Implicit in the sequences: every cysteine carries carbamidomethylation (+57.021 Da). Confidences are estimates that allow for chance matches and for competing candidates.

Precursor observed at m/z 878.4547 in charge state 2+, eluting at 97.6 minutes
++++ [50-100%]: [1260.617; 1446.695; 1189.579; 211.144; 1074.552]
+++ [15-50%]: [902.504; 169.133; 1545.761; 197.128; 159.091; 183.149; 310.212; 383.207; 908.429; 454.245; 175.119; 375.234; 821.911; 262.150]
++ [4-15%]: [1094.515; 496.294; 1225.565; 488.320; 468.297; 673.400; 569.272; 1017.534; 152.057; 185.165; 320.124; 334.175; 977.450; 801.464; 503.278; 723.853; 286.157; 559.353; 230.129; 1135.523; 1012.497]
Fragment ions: y1 +R at 175.119, y2 +S at 262.150, y3 +L at 375.234, y4 +L at 488.320, y5 +A at 559.353, y6 +N at 673.400, y7 +Q at 801.464, y8 +T at 902.504, y9 +D at 1017.534, y10 +G at 1074.552, y11 +D at 1189.579, y12 +A at 1260.617, y13 +W at 1446.695, y13++ at 723.853, y14 +V at 1545.761, y15++ +P at 821.911, b2 +IP at 211.144, b3 +V at 310.212, b4 +W at 496.294, a2 at 183.149, a4 at 468.297, int. PV-CO at 169.133, int. PV at 197.128, int. VW at 286.157, int. PVW at 383.207, int. PVWA at 454.245, int. PVWAD at 569.272, imm(W) at 159.091
Likeliest peptide: IPVWADGDTQNALLSR - 0.99
Formula: C77H122N22O25 | Precursor mass error: -0.2 ppm | Matched intensity: 86% | Bonds covered: 15 of 15 | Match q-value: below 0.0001 | Source protein: Metallo-beta-lactamase domain-containing protein (SPO2743, Q5LPV6) | Protein's organism: Ruegeria pomeroyi | Measured neutral mass: 1754.895 Da | Stretches of unproven order: none

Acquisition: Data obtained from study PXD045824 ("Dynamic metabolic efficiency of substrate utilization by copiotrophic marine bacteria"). The study's record names Alteromonas macleodii and Ruegeria pomeroyi DSS-3. Sample conditions: strain: DSS-3; material: cells; medium: glucose + acetate. Proteins were digested with trypsin. Data were collected on Orbitrap Fusion.